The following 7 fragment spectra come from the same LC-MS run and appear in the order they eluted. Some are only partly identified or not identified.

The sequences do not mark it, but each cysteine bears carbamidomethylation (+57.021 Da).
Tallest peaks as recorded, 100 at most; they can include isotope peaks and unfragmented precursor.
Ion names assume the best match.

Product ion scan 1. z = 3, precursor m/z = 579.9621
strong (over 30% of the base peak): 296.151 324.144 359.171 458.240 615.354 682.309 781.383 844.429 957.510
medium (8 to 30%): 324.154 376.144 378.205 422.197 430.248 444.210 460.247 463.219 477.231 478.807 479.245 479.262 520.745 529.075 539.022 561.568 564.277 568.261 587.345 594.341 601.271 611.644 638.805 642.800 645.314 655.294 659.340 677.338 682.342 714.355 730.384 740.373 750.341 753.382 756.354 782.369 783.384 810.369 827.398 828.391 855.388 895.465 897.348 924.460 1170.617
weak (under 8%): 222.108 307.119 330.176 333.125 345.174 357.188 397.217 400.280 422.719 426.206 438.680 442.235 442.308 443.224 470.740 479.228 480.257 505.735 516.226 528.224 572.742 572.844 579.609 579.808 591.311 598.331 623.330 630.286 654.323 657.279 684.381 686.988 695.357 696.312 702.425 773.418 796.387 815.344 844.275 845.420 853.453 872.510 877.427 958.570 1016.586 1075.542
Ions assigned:
ion	m/z
a2	296.151
b2	324.144
y6-NH3 2+	357.188
internal PFN	359.171
y7 2+	422.719
internal PFNV	458.240
y8-NH3 2+	470.740
y8 2+	479.262
b4	568.261
y5-NH3	598.331
y5	615.354
y11 2+	659.340
b5	682.309
y6	730.384
a6	753.382
b6	781.383
b13 2+	796.387
y7-NH3	827.398
y7	844.429
b7-NH3	877.427
y8	957.510
y10	1170.617
First choice: HWPFNVINDNSR[Methyl]PK, 80%
Neutral mass: 1736.864 Da

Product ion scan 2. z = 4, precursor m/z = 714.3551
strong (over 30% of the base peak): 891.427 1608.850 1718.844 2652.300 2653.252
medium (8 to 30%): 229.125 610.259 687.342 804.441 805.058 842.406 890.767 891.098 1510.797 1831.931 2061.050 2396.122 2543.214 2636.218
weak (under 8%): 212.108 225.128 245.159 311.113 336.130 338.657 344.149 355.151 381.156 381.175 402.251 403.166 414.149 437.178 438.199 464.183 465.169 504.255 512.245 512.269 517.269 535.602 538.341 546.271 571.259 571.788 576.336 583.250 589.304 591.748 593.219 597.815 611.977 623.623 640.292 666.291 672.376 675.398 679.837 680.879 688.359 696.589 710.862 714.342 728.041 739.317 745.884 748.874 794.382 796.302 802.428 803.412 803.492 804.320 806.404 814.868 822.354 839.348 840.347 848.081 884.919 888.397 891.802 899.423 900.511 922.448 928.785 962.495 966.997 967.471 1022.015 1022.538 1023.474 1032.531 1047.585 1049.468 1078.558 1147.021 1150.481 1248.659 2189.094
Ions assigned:
ion	m/z
y7 2+	402.251
b9 2+	512.245
y5	576.336
y6	675.398
y12-NH3 2+	679.837
y12 2+	688.359
b7	794.382
y14 2+	802.428
y7	803.492
y21 3+	805.058
y22 3+	848.081
y23 3+	890.767
y23 3+ isotope	891.098
y8-H2O	900.511
b8	922.448
y17 2+	966.997
y18-H2O 2+	1022.015
b9	1023.474
y9	1047.585
y15	1718.844
y16	1831.931
y18	2061.050
y19	2189.094
y21-NH3	2396.122
y23-H2O	2652.300
y23-NH3	2653.252
First choice: ALQEAH[Oxidation]QQTLDDLQAEEDKVNTLTK, 65%
Neutral mass: 2853.391 Da

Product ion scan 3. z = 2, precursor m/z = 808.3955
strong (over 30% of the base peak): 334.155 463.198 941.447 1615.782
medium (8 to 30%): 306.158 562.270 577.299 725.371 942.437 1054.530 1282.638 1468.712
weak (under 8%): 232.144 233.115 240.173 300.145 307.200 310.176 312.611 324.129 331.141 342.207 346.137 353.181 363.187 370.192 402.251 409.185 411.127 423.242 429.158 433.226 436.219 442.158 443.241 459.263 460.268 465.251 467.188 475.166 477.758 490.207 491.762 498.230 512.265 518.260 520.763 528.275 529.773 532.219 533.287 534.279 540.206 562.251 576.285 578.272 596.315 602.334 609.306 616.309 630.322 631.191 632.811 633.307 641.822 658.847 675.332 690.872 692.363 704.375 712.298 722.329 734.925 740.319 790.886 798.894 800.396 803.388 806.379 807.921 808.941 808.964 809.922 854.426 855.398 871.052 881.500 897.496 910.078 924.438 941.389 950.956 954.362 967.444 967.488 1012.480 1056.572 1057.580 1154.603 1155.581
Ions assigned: -
First choice: none found
Neutral mass: 1614.776 Da

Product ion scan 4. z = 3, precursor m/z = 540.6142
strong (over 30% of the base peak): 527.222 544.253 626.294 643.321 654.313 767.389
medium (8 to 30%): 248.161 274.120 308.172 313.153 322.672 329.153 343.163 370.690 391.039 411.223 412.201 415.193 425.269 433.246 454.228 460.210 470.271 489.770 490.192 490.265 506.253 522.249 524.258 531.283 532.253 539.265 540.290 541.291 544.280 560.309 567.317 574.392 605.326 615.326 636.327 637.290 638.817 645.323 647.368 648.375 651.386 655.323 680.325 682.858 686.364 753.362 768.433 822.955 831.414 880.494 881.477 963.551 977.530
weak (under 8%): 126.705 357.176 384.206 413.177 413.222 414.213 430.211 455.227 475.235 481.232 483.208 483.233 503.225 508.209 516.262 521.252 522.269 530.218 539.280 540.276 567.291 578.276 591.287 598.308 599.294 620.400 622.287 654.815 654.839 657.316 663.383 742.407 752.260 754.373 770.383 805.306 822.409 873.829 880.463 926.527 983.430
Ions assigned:
ion	m/z
y2	248.161
b5-H2O 2+	313.153
internal LN[Deamidated]Q	357.176
b6 2+	370.690
y6 2+	384.206
y3	411.223
b3-H2O	412.201
b3-NH3	413.177
b3	430.211
a4	516.262
y4-NH3	522.249
b4-NH3	527.222
b4	544.253
internal PILN[Deamidated]Q	567.317
b10 2+	605.326
a5	615.326
b5-NH3	626.294
y5-NH3	637.290
b5	643.321
y5	654.313
y6	767.389
y7	880.463
y8	977.530
First choice: KWDNVPILN[Deamidated]QYTK, 65%; else KWDNVPILNQ[Deamidated]YTK, 35%
Neutral mass: 1618.821 Da

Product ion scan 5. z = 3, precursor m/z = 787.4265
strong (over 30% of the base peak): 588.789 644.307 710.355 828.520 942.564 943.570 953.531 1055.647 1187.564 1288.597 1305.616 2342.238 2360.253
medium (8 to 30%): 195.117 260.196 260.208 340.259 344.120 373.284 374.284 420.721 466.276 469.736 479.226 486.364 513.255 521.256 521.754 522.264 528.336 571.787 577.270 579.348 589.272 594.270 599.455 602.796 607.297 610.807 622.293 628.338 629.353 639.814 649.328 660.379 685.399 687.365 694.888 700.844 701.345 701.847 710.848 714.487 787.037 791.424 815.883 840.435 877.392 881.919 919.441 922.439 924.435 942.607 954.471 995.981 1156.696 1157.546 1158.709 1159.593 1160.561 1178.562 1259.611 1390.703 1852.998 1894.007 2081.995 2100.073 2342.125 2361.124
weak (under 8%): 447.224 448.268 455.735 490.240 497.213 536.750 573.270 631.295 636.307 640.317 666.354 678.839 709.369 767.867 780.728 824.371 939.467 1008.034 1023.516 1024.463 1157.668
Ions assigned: -
First choice: not identified
Neutral mass: 2359.258 Da

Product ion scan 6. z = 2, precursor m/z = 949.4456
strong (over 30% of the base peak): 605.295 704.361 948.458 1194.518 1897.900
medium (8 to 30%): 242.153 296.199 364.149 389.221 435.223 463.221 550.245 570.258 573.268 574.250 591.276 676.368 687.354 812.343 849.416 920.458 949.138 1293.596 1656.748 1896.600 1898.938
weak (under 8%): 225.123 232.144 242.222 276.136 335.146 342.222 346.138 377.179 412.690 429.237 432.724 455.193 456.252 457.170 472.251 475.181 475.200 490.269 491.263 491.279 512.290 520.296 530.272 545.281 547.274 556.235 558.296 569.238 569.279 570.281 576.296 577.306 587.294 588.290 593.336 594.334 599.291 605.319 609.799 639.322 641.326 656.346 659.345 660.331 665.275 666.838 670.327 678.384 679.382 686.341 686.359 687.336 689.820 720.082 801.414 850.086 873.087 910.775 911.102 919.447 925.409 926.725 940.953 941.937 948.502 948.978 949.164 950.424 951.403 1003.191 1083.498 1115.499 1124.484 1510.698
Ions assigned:
ion	m/z
b2-NH3	225.123
b2	242.153
internal QF	276.136
y2	335.146
internal FTD	364.149
b3	389.221
internal FTDV	463.221
b4-H2O	472.251
b4	490.269
y4	550.245
b5-H2O	587.294
b5	605.295
y5	665.275
a6	676.368
b6-H2O	686.359
b6-NH3	687.336
b6	704.361
b7	801.414
y6	812.343
y7	925.409
y10	1194.518
y11	1293.596
y14	1656.748
First choice: LQFTDVPGDIFS[Formyl]SQCR, 85%
Chemical formula: C82H124N22O28S
Calculated monoisotopic mass: 1896.8676 Da
Neutral mass: 1896.877 Da

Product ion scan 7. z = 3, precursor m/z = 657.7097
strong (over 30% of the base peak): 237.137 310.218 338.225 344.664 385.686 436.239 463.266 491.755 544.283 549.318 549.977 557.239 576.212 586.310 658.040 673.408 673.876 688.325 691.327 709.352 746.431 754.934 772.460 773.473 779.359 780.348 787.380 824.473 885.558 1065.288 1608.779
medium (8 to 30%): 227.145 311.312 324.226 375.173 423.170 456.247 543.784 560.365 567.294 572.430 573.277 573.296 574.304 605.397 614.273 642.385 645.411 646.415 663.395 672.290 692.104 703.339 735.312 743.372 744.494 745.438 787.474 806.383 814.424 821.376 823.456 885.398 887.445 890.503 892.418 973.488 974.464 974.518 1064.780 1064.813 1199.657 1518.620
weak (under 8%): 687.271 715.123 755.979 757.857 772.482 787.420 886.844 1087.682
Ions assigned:
ion	m/z
y5 2+	344.664
y6-NH3 2+	385.686
y3	436.239
b4	463.266
y9 2+	543.784
y9 2+ isotope	544.283
y4	573.296
y4 isotope	574.304
a6	645.411
a6 isotope	646.415
b6	673.408
y5	688.325
y13-NH3 2+	746.431
y13 2+	754.934
b7	772.482
y6	787.380
y14 2+	823.456
b8	885.558
b16-NH3 2+	890.503
y8	973.488
y10	1199.657
First choice: [Formyl]-VVVHPLVLLSVVDHFNR, 85%
Chemical formula: C92H147N25O23
Calculated monoisotopic mass: 1970.1102 Da
Neutral mass: 1970.107 Da

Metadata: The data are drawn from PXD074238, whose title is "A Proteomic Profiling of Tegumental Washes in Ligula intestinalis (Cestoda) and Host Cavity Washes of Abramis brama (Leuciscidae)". Recorded for this sample: extract: PBS wash with protease inhibitors. The digest was prepared with trypsin. Source instrument: timsTOF Pro.